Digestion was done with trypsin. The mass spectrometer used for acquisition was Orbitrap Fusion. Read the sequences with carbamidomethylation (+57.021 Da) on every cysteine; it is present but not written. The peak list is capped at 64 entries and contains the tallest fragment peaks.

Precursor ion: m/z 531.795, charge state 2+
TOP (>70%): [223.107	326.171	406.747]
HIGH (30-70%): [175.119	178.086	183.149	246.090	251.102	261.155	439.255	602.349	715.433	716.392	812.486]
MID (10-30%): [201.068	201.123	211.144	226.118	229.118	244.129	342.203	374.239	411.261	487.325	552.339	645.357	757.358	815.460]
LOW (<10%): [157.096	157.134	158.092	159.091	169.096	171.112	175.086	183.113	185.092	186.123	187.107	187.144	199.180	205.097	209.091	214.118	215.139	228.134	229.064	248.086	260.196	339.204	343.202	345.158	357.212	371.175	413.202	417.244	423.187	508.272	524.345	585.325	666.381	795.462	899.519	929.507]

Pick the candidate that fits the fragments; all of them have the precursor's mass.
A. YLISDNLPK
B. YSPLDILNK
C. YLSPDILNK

Result: B, YSPLDILNK. Series b and y, matched ions: 1 for A, 9 for B and 5 for C.

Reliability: firm, 99%
What each peak is: [(223.11, "a(2)"), (406.75, "y(7)++"), (326.17, "PLD internal"), (812.49, "y(7)"), (602.35, "y(5)"), (183.15, "PL-CO internal"), (715.43, "y(6)"), (261.16, "y(2)"), (439.26, "PLDI internal"), (251.10, "b(2)"), (211.14, "PL internal"), (374.24, "y(3)"), (487.33, "y(4)"), (201.12, "LD-CO internal"), (552.34, "PLDIL internal"), (244.13, "y(2)-NH3"), (229.12, "LD internal"), (342.20, "LDI internal"), (899.52, "y(8)"), (228.13, "LN internal"), (185.09, "SP internal"), (413.20, "SPLD internal"), (666.38, "PLDILN internal"), (157.10, "SP-CO internal"), (585.33, "y(5)-NH3"), (795.46, "y(7)-NH3"), (357.21, "y(3)-NH3")]
Probably co-isolated: MNVADLLER [z=2] - y(1) 175.12, b(2) 246.09, b(3) 345.16, y(3) 417.24, y(5) 645.36, y(6) 716.39, y(7) 815.46, y(8) 929.51